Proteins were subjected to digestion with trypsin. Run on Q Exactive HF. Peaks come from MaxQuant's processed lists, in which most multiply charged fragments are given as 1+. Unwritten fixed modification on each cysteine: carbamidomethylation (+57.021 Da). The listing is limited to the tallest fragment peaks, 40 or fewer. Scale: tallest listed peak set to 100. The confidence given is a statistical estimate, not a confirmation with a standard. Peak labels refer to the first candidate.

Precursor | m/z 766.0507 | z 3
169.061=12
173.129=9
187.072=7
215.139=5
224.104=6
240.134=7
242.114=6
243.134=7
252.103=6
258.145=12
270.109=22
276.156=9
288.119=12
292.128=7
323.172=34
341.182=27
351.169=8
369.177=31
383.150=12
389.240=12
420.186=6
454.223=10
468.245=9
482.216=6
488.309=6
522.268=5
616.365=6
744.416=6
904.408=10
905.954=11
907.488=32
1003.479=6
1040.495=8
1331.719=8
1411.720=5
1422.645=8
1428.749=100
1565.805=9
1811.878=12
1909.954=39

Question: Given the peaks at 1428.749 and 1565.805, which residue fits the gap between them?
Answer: The difference is 137.056, which corresponds to histidine (H), residue mass 137.059.

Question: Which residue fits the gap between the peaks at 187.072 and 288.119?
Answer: Subtraction gives 101.047, which matches the residue mass of threonine (T) (101.048).

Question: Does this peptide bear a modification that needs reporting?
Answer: No reportable modification.

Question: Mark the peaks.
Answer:
276.156,y2 +EK
389.240,y3 +I
488.309,y4 +V
616.365,y5 +Q
744.416,y6 +Q
907.488,y7 +Y
1428.749,y12
1565.805,y13 +H
905.954,y15++ +MN
1909.954,y16 +V
187.072,b2 +EG
288.119,b3 +T
258.145,y2-H2O
1411.720,y12-NH3
169.061,b2-H2O
270.109,b3-H2O
369.177,b4-H2O
468.245,b5-H2O
215.139,internal-IE-CO
243.134,internal-IE
292.128,internal-YQ
383.150,internal-MNH
420.186,internal-YQQ
482.216,internal-VMNH
522.268,internal-PPNNV

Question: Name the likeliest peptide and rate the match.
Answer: EGTVVMNHPPNNVYQQVIEK [almost certain]

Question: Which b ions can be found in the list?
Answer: b2 and b3.

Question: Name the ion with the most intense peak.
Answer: The m/z 1428.749 peak is y12, meaning the last 12 residues (PPNNVYQQVIEK), charge 1+.